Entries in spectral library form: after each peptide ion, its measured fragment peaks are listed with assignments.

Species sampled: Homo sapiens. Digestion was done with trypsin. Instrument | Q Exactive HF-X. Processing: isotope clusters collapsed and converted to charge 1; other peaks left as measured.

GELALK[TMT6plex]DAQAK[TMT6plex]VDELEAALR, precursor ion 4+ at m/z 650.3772
102.0549 | 190 = Imm-E; 110.0712 | 251; 120.0807 | 269; 141.0658 | 237; 157.1335 | 211 = internal LA-CO; 159.0764 | 384 = a2; 175.1189 | 465 = y1; 185.1284 | 150 = internal LA; 187.0713 | 779 = b2; 230.1700 | 1000 = intact tag
300.1553 | 599 = b3; 353.0680 | 156; 371.1925 | 204 = b4; 376.2755 | 171; 386.2615 | 226; 430.2769 | 338 = y4; 473.2920 | 175 = internal K[TMT6plex]D; 542.3862 | 239 = internal ALK[TMT6plex]; 559.3202 | 151 = y5; 586.3772 | 290 = internal LK[TMT6plex]D
657.4135 | 387 = internal ALK[TMT6plex]D; 672.4040 | 167 = y6; 728.4505 | 149; 801.4451 | 347 = y7; 842.4829 | 165; 916.4729 | 190 = y8; 1015.5408 | 160 = y9; 1372.7986 | 295 = y10; 1443.8364 | 781 = y11; 1554.8723 | 302 = y12-NH3
1571.8953 | 712 = y12; 1642.9324 | 625 = y13; 1757.9589 | 696 = y14; 1958.0892 | 178; 2071.1733 | 290; 2115.2173 | 894 = y15; 2142.2107 | 151; 2228.3015 | 776 = y16; 2299.3398 | 699 = y17; 2412.4236 | 266 = y18
Confidence: 99%